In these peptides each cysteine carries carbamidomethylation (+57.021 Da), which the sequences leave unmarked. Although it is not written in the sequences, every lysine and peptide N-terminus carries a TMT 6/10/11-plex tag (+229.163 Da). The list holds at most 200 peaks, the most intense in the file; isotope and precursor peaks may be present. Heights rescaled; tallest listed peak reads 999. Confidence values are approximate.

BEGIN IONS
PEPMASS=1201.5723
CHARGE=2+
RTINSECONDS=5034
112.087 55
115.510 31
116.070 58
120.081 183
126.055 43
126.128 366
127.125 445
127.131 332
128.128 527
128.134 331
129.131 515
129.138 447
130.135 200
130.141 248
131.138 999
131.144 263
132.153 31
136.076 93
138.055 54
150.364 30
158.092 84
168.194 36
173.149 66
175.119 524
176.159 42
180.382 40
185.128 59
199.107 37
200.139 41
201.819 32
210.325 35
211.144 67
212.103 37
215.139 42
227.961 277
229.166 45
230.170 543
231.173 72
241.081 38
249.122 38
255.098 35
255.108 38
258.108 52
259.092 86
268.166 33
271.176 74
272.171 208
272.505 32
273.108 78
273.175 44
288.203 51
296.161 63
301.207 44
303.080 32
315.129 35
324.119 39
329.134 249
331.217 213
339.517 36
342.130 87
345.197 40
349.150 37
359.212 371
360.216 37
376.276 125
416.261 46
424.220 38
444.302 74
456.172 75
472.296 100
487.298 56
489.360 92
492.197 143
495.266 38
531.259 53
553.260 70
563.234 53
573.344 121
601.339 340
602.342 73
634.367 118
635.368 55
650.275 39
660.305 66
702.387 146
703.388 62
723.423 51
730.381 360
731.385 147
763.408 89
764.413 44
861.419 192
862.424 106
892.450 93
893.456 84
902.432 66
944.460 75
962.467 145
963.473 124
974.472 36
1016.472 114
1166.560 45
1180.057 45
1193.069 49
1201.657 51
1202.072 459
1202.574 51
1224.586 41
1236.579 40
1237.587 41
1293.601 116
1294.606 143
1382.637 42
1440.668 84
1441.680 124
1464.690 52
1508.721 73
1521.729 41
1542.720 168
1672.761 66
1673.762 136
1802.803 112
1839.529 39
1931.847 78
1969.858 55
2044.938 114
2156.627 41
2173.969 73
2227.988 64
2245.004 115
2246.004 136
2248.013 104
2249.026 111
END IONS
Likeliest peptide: ELEEMTFGGGTEEEFAQLR
P(correct): 99%
Alternatives: nothing close
Monoisotopic mass: 2401.1310 Da; Mass error: -0.4 ppm; Backbone bonds with an ion: 15 of 18; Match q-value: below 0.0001; From protein: Myosin heavy chain-like, isoform B (Mhcl, Q8INC3); Residues: 1657-1675; Observed mass: 2401.130 Da; Residues the ladder does not order: G9-E12
Assigned peaks: reporter ion = 131.14, tag ion = 230.17, reporter ion = 128.13, y1 = 175.12, reporter ion = 129.13, reporter ion = 129.14, reporter ion = 127.13, b1 = 359.21, reporter ion = 126.13, b4 = 730.38, b3 = 601.34, reporter ion = 127.13, reporter ion = 128.13, reporter ion = 131.14, reporter ion = 130.14, a1 = 331.22, reporter ion = 130.14, b5 = 861.42, imm(F) = 120.08, b4 isotope = 731.39, a4 = 702.39, b6 = 962.47, y12 isotope = 1294.61, b6 isotope = 963.47, y13 isotope = 1441.68, a3 = 573.34, y5 = 634.37, y12 = 1293.60, b5 isotope = 862.42, b2 = 472.30, y7 = 892.45, y6 = 763.41, int. EE = 259.09, y13 = 1440.67, y7 isotope = 893.46, y1-NH3 = 158.09, b6-H2O = 944.46, a2 = 444.30, y2-NH3 = 271.18, b3 isotope = 602.34, tag ion isotope = 231.17, y9-NH3^2+ = 553.26, y15 = 1672.76, a4 isotope = 703.39, y4 = 487.30, y5 isotope = 635.37, imm(R-NH3) = 112.09, y2 = 288.20, y3 = 416.26, b8 = 1166.56, y6 isotope = 764.41, y11 isotope = 1237.59, y11 = 1236.58, int. EE-H2O = 241.08, int. TF = 249.12, b1 isotope = 360.22

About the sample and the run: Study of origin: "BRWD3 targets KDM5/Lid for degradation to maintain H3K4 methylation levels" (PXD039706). The sample originates from Drosophila melanogaster. Experimental condition: material: embryos; time: 18-24 h after egg laying; extract: anti-HA immunoprecipitation; mixed conditions: BRWD3-HA IP and Oregon-R control IP, 3 replicates each. Digestion enzyme: trypsin. The peptide ions were fragmented by HCD; the mass spectrometer was Orbitrap Fusion.